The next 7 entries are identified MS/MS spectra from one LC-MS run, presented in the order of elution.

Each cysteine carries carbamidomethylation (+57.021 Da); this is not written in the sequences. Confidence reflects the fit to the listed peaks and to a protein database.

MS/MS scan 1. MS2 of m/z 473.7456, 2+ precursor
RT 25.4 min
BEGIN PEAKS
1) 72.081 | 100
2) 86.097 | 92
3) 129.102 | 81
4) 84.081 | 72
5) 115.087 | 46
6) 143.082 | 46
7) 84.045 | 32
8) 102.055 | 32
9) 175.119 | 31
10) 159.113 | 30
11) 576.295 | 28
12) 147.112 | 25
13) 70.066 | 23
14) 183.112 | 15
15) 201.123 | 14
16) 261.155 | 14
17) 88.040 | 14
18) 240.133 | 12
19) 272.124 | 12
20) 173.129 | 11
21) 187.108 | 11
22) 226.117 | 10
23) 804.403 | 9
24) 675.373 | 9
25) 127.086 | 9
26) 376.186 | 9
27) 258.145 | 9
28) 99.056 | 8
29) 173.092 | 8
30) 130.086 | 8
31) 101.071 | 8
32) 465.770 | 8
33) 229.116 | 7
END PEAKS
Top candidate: AAEVSLDNK [firm, 99%]
Explained intensity: 85%
Precursor neutral mass: 945.477 Da
Residues whose order the peaks leave open: S5-L6
Annotation:
72.081 immonium V
86.097 immonium L/I
129.102 y1-H2O
84.081 immonium K-NH3
115.087 a2
143.082 b2
84.045 immonium E-H2O
102.055 immonium E
159.113 int(VS-CO)
576.295 y5
147.112 y1
183.112 int(SL-H2O)
201.123 int(SL)
261.155 y2
88.040 immonium D
272.124 b3
173.129 int(SL-CO)
187.108 int(VS)
804.403 y7
675.373 y6
376.186 y3
130.086 y1-NH3
229.116 int(EV)

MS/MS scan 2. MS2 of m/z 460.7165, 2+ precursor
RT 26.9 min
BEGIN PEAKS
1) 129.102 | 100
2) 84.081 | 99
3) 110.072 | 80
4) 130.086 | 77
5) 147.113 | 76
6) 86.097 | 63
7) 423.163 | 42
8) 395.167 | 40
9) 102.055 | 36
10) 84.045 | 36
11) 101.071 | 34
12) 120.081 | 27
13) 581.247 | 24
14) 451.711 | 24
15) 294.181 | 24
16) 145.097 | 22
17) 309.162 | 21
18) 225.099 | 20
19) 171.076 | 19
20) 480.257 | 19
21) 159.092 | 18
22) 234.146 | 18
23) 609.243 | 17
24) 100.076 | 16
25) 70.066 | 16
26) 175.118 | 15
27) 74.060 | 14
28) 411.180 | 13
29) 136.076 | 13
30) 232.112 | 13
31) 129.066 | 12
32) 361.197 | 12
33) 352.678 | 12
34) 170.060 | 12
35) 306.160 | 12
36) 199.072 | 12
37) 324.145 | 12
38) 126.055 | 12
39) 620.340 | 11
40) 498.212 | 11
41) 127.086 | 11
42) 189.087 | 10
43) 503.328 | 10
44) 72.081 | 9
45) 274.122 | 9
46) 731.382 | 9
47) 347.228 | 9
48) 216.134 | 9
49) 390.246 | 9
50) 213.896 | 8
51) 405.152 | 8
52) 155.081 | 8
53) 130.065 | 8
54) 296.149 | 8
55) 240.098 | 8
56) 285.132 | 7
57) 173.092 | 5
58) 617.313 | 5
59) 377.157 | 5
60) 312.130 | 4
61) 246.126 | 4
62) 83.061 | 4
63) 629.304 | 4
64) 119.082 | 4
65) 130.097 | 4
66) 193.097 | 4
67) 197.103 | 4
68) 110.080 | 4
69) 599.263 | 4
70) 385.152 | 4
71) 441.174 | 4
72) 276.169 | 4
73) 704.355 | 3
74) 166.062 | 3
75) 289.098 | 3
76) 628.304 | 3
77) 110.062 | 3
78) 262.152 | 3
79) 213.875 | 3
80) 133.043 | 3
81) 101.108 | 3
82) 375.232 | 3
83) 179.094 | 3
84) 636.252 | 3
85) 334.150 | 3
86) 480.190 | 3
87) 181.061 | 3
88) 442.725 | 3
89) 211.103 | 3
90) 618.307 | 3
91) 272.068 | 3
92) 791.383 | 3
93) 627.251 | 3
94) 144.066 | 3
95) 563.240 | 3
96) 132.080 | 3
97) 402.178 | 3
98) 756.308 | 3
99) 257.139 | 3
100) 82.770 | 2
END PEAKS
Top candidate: ESSHWFK [firm, 99%]
Explained intensity: 53%
Precursor neutral mass: 919.418 Da
Residues whose order the peaks leave open: none
Annotation:
129.102 y1-H2O
84.081 immonium K-NH3
110.072 immonium H
130.086 y1-NH3
147.113 y1
423.163 b4-H2O
102.055 a1
84.045 immonium E-H2O
120.081 immonium F
451.711 precursor-H2O²⁺
294.181 y2
309.162 y4²⁺
480.257 y3
159.092 immonium W
609.243 b5-H2O
352.678 y5²⁺
199.072 b2-H2O
498.212 int(SSHW)
189.087 a2
617.313 y4
312.130 int(SSH)
441.174 b4
276.169 y2-H2O
704.355 y5
101.108 immonium K
791.383 y6
627.251 b5
756.308 b6-H2O

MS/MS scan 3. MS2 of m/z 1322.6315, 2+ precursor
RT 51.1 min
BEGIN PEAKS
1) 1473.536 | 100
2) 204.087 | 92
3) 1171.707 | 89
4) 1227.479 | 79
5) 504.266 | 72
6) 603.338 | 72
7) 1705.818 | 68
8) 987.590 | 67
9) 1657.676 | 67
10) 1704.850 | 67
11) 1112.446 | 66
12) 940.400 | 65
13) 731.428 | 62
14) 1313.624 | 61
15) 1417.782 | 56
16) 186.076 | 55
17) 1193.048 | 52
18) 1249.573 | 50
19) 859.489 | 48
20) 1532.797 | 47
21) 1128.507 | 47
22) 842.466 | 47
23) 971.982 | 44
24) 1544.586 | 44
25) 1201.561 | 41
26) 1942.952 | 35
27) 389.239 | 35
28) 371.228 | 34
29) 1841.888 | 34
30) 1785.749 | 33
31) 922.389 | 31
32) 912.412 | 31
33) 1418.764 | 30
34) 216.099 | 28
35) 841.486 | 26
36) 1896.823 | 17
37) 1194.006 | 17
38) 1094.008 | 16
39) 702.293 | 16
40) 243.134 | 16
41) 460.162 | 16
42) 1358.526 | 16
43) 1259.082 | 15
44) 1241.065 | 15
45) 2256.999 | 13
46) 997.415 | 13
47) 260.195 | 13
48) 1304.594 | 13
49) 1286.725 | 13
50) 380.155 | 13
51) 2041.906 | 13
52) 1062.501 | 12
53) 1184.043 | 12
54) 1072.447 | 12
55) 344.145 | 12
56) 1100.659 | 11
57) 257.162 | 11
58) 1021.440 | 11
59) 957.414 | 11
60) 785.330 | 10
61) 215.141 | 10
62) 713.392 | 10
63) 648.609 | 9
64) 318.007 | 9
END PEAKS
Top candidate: LESQEDTHGDDMDALKQKVDELK [good, 90%]
Explained intensity: 81%
Precursor neutral mass: 2643.248 Da
Residues whose order the peaks leave open: L1-E2, S3-Q4, E5-D6
Annotation:
1473.536 b13
1171.707 y10
1227.479 b11
504.266 y4
603.338 y5
987.590 y8
1657.676 b15
1704.850 y15
1112.446 b10
940.400 b8
731.428 y6
1313.624 precursor-H2O²⁺
1417.782 y12
1193.048 b21²⁺
1249.573 b22²⁺
859.489 y7
1532.797 y13
1128.507 b20²⁺
842.466 y7-NH3
971.982 y17²⁺
1544.586 b14
1201.561 y21²⁺
1942.952 y17
389.239 y3
371.228 y3-H2O
1841.888 y16
1785.749 b16
922.389 b8-H2O
216.099 int(SQ)
841.486 y7-H2O
1896.823 b17-NH3
1094.008 y19²⁺
702.293 b6
243.134 b2
1358.526 b12
1241.065 b22-NH3²⁺
997.415 b9
260.195 y2
1286.725 y11
2041.906 b18
1184.043 b21-H2O²⁺
344.145 int(VDE)
1100.659 y9
257.162 int(KQ)
957.414 b17²⁺
785.330 b7-H2O
215.141 a2

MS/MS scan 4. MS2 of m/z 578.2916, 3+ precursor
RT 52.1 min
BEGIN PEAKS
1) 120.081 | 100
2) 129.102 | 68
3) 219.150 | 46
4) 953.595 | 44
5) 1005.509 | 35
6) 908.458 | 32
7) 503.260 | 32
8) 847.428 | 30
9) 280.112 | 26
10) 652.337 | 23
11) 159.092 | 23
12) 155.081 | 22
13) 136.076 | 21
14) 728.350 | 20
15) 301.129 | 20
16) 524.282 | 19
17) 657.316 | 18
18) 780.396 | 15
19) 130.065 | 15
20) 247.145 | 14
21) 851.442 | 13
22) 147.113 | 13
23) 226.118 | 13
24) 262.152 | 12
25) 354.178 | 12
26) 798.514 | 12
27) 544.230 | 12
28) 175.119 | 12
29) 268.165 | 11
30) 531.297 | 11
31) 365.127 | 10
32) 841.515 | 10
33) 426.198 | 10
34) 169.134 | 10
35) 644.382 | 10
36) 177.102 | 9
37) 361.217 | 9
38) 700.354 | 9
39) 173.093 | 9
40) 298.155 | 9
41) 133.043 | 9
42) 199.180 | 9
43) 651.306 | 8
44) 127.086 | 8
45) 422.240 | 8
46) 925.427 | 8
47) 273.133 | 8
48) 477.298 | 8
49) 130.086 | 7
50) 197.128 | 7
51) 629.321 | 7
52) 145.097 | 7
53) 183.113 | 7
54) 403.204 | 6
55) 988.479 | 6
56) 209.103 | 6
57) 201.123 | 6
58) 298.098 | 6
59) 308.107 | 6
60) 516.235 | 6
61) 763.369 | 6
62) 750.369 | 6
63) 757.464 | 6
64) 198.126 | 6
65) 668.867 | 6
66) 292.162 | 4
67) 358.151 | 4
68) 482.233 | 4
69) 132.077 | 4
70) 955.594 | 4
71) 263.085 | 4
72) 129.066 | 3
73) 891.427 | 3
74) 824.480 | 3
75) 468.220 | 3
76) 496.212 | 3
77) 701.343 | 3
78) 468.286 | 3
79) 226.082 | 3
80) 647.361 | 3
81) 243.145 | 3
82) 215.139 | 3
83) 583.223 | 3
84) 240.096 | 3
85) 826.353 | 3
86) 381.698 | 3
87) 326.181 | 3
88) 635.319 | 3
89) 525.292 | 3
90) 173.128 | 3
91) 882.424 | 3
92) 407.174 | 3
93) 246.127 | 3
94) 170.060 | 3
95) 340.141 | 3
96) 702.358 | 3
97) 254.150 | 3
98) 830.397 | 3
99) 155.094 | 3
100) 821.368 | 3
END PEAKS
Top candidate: HYGWLAPGAQQYVSR [firm, 99%]
Explained intensity: 36%
Precursor neutral mass: 1731.853 Da
Residues whose order the peaks leave open: H1-Y2
Annotation:
1005.509 y9
908.458 y8
503.260 y9²⁺
652.337 y5
159.092 immonium W
136.076 immonium Y
728.350 b6
301.129 b2
524.282 y4
657.316 b5
780.396 y6
851.442 y7
226.118 int(APG)
262.152 y2
354.178 int(PGAQ)
544.230 b4
175.119 y1
361.217 y3
700.354 a6
273.133 a2
629.321 a5
988.479 y9-NH3
516.235 a4
763.369 y6-NH3
358.151 b3
482.233 int(PGAQQ)
891.427 y8-NH3
381.698 y6-H2O²⁺
635.319 y5-NH3
882.424 b8
407.174 int(YGW)
340.141 b3-H2O

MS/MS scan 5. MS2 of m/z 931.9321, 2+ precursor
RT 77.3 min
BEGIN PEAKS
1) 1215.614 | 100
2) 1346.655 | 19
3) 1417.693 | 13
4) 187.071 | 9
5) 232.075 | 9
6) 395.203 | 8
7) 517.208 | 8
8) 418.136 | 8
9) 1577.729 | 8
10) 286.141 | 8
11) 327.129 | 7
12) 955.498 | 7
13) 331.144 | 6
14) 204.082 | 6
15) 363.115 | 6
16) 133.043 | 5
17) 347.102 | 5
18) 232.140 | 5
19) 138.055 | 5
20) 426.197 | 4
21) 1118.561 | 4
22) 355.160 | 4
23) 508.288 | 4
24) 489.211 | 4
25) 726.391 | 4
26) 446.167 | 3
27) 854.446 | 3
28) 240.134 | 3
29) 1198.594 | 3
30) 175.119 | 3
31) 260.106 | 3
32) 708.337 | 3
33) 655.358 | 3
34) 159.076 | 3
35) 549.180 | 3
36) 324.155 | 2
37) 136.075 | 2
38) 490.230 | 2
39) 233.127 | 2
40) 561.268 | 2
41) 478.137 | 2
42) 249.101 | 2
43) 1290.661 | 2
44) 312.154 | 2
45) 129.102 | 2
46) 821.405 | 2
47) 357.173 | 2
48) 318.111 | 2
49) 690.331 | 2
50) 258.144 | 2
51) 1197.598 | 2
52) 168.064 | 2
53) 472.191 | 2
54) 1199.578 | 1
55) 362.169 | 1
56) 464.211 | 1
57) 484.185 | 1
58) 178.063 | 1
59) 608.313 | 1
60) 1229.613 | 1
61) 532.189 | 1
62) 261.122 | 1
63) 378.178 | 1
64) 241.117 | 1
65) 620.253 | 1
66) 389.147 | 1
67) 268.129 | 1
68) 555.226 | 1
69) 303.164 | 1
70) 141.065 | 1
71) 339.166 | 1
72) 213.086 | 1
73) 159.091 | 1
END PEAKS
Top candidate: DAVCAMPYTQAFIYGR [firm, 99%]
Explained intensity: 76%
Precursor neutral mass: 1861.850 Da
Residues whose order the peaks leave open: D1-A2
Annotation:
1215.614 y10
1346.655 y11
1417.693 y12
187.071 b2
232.075 int(CA)
395.203 y3
517.208 b5
1577.729 y13
286.141 b3
955.498 y8
331.144 int(AVC)
363.115 int(CAM)
133.043 immonium C(cam)
232.140 y2
1118.561 y9
508.288 y4
489.211 a5
726.391 y6
446.167 b4
854.446 y7
1198.594 y10-NH3
175.119 y1
260.106 int(VC)
708.337 int(PYTQAF)
655.358 y5
159.076 a2
136.075 immonium Y
490.230 int(PYTQ)
233.127 int(PY-CO)
561.268 int(PYTQA)
258.144 a3
1197.598 y10-H2O
362.169 int(PYT)
464.211 int(YTQA)
608.313 y10²⁺
261.122 int(PY)
378.178 y3-NH3
268.129 b3-H2O

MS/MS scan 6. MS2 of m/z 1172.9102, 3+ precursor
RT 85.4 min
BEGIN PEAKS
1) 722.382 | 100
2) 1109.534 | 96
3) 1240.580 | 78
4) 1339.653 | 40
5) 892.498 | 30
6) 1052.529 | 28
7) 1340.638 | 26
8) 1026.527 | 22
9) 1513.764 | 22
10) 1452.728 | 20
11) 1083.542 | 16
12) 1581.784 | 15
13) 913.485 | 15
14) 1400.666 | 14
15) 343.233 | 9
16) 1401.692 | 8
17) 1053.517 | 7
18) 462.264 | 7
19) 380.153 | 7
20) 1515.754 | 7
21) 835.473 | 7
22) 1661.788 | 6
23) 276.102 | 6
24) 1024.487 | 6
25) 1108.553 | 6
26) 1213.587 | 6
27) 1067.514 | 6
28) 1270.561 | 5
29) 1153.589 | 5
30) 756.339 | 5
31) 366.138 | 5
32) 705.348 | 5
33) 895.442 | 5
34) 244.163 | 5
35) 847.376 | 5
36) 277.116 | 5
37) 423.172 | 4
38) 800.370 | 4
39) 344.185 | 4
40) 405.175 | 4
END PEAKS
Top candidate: LLTTESMHIGPGYIM[Oxidation]QFELVMGCGLPYSSLR [good, 90%]
Explained intensity: 79%
Precursor neutral mass: 3515.709 Da
Residues whose order the peaks leave open: L1-I9, P11-Y13, M15-F17, P26-Y27, S28-R31
Annotation:
722.382 y6
1109.534 y10
1240.580 y11
1339.653 y12
892.498 y8
1052.529 y9
1026.527 b9
1513.764 b14
1452.728 y13
1083.542 b10
1581.784 y14
1400.666 b13
462.264 y4
835.473 y7
276.102 int(M[Oxidation]Q)
1024.487 b18-NH3²⁺
705.348 y6-NH3
895.442 b8-H2O
277.116 int(FE)
423.172 int(M[Oxidation]QF)
405.175 int(QFE)

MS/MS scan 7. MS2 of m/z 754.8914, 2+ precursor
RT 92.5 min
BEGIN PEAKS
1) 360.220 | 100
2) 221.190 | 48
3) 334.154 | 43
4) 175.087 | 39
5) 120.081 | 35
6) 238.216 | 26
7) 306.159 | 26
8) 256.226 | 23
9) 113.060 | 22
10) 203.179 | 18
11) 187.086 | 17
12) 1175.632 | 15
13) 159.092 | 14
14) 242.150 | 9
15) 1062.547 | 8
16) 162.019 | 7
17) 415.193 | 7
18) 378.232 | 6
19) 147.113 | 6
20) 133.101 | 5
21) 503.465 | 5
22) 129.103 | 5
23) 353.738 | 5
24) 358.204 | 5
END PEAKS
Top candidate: FWLDFTDLLNPK [good, 90%]
Explained intensity: 32%
Precursor neutral mass: 1507.768 Da
Residues whose order the peaks leave open: F1-W2, D4-L9, N10-P11
Annotation:
334.154 b2
120.081 immonium F
306.159 a2
1175.632 y10
159.092 immonium W
1062.547 y9
147.113 y1
129.103 y1-H2O
358.204 y3

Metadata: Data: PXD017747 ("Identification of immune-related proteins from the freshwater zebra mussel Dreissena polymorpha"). The sample originates from Dreissena polymorpha. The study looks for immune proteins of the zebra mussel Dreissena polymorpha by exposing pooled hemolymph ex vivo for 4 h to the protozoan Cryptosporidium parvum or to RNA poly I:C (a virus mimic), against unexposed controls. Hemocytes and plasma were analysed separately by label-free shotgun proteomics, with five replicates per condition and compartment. Digestion of the proteins employed trypsin. Measured on Q Exactive HF.